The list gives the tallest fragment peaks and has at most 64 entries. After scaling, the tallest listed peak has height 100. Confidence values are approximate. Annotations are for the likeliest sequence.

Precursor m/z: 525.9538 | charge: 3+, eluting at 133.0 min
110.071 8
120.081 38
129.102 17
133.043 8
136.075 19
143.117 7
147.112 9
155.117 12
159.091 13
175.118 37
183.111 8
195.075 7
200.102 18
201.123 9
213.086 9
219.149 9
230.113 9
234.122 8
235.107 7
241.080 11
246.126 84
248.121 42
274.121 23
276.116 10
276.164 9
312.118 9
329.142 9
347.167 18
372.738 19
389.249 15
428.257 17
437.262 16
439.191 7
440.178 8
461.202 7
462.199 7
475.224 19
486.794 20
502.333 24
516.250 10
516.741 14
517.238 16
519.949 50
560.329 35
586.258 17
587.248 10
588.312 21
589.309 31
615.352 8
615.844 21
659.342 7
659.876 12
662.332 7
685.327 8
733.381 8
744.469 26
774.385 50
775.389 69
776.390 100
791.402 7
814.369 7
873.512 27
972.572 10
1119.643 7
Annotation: 175.118 = y1; 276.164 = y2; 389.249 = y3; 502.333 = y4; 744.469 = y6; 372.738 = y6^2; 873.512 = y7; 437.262 = y7^2; 972.572 = y8; 486.794 = y8^2; 1119.643 = y9; 560.329 = y9^2; 428.257 = y7-H2O^2; 615.844 = y10-H2O^2; 439.191 = b4-H2O; 440.178 = b4-NH3; 586.258 = b5-H2O; 587.248 = b5-NH3; 685.327 = b6-H2O; 814.369 = b7-H2O; 519.949 = precursor-H2O^3; 329.142 = internal QAE; 120.081 = F immonium
Peptide: QQAEFVEGK(cam)ILTR [0.75]; or anything else [0.25]
Measured neutral mass: 1574.840 Da

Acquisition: Enzymatic digestion was performed using trypsin. For these measurements the instrument was Q Exactive and fragmentation was done by HCD.